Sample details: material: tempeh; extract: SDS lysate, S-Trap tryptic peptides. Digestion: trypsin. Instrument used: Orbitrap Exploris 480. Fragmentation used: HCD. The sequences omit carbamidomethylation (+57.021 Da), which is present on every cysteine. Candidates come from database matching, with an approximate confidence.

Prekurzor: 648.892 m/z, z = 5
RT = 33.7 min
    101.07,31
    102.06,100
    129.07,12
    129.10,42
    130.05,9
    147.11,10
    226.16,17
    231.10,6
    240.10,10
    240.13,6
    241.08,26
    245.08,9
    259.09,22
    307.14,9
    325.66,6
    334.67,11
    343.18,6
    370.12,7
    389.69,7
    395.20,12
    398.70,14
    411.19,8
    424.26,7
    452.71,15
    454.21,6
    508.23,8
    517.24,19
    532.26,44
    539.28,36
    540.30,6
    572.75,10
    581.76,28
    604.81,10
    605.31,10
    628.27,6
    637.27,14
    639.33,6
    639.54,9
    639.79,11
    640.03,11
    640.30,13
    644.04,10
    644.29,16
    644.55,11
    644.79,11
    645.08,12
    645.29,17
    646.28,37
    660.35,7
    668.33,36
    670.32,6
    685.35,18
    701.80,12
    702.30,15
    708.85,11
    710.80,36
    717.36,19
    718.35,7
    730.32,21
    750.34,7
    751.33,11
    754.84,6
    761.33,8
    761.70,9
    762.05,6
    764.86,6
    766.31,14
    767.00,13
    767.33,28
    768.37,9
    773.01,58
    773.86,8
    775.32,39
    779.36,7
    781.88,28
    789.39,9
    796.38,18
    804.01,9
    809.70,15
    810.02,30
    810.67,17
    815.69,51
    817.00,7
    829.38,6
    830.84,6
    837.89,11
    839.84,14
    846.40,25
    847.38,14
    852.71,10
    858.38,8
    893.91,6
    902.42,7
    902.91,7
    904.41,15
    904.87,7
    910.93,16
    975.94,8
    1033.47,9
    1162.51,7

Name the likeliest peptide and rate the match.
KPPTDEQQQRPQEEEEEEEDEKPQCK
Reliability: 99%

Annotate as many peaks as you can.
y1+ 147.11, y2+ 307.14, y4+ 532.26, y5+ 660.35, y6+ 789.39, y6++ 395.20, y7++ 452.71, y8+ 1033.47, y8++ 517.24, y9+ 1162.51, y9++ 581.76, y10++ 646.28, y11++ 710.80, y12++ 775.32, y13++ 839.84, y17+++ 730.32, y18+++ 773.01, y19+++ 815.69, y20+++ 858.38, b2+ 226.16, b4+ 424.26, b5+ 539.28, b6+ 668.33, b6++ 334.67, b7+ 796.38, b7++ 398.70, b10++ 604.81, b12++ 717.36, b13++ 781.88, b14++ 846.40, b15++ 910.93, y1-H2O+ 129.10, y8-H2O++ 508.23, y9-H2O++ 572.75, y10-H2O++ 637.27, y11-H2O++ 701.80, y12-H2O++ 766.31, y13-H2O++ 830.84, b6-H2O++ 325.66, b7-NH3+ 779.36, b7-H2O++ 389.69, b8-NH3++ 454.21, b12-NH3++ 708.85, b14-NH3++ 837.89, b15-NH3++ 902.42, precursor-H2O^5 645.29, internal EE-CO 231.10, internal EE-H2O 241.08, internal DE 245.08, internal EE 259.09, internal PPTD 411.19, Imm-Q 101.07, Imm-E 102.06, b10++ isotope 605.31, y11-H2O++ isotope 702.30